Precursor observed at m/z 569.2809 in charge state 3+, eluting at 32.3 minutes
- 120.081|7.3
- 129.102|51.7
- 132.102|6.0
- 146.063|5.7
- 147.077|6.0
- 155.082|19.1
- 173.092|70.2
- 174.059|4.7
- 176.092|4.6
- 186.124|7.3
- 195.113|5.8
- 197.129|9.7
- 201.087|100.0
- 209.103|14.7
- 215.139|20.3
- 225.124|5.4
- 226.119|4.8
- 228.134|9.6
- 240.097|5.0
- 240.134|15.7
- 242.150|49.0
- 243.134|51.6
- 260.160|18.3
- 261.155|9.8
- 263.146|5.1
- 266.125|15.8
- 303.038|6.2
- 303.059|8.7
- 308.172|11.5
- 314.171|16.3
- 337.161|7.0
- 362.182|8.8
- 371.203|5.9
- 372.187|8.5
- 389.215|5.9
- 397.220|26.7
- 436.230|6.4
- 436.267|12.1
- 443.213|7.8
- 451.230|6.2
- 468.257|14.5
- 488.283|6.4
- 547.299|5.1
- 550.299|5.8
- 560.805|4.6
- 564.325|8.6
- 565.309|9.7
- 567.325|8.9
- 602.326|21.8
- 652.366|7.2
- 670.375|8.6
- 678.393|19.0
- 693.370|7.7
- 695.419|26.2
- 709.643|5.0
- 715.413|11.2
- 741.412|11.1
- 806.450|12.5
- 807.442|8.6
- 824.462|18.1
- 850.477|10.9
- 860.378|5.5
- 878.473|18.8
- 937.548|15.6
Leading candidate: MKEVDEQMLNVQNK, probability 0.90
Calculated monoisotopic mass: 1704.8175 Da; Explained intensity: 14%; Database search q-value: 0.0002; Cleavage: one end was not made by the enzyme; Order taken from the database: M1-Q7, N13-K14
Peak assignments: 129.10 (y1-H2O) | 195.11 (y3^2) | 261.16 (y2) | 371.20 (y3-H2O) | 372.19 (y3-NH3) | 389.22 (y3) | 488.28 (y4) | 602.33 (y5) | 715.41 (y6) | 860.38 (b7)

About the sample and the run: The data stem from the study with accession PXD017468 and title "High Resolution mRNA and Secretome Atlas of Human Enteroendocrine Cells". Biological source: Homo sapiens. Conditioned medium collected 24 h after 10 µM forskolin stimulation; 10 kDa filtrate peptides desalted by C18 and SCX STAGE tips; nano-LC on Poroshell C18 (95 min gradient), Orbitrap HF-X, data-dependent top-15 HCD. Recorded for this sample: material: organoid conditioned medium; treatment: forskolin; dose: 10 µM; time: 24 h secretion after 5 days differentiation; extract: 10 kDa filtrate, endogenous peptides. The digest was prepared with trypsin. Ions fragmented via HCD.